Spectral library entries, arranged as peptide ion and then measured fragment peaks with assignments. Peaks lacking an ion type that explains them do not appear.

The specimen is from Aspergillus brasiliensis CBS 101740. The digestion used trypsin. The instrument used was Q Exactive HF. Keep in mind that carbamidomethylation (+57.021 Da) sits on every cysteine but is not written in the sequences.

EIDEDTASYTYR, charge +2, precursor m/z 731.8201
102.055  26.8 <a1>
136.075  30.4 <Y immonium>
175.119  34.7 <y1>
215.138  100.0 <a2>
217.081  24.1 <DT internal>
245.074  25.7 <DE internal>
340.147  33.2 <b3-H2O>
439.227  27.0 <y3>
689.324  25.4 <y5>
760.346  33.2 <y6>
861.394  43.3 <y7>
976.452  38.5 <y8>
1105.472  30.7 <y9>
1220.500  58.9 <y10>
Confidence: 99%

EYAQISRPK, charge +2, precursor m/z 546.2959
84.081  8.5 <K-NH3 immonium>
86.097  6.0 <L/I immonium>
101.071  19.1 <Q immonium>
102.056  5.1 <a1>
129.102  14.3 <y1-H2O>
136.076  26.6 <Y immonium>
147.113  6.2 <y1>
200.103  35.8 <AQ internal>
226.155  7.0 <y2-H2O>
244.140  6.1 <SR internal>
244.165  18.6 <y2>
265.118  100.0 <a2>
275.103  19.6 <b2-H2O>
293.113  34.0 <b2>
346.140  24.8 <b3-H2O>
355.719  11.9 <y6-H2O²⁺>
356.212  21.7 <y6-NH3²⁺>
357.223  6.7 <ISR internal>
363.164  13.2 <YAQ internal>
364.150  6.5 <b3>
364.723  7.5 <y6²⁺>
474.199  7.8 <b4-H2O>
481.770  6.3 <y8²⁺>
487.298  76.8 <y4>
537.290  16.5 <prec-H2O²⁺>
600.382  75.5 <y5>
710.429  6.9 <y6-H2O>
711.415  18.5 <y6-NH3>
728.440  43.5 <y6>
782.448  7.6 <y7-NH3>
799.477  65.1 <y7>
Confidence: 99%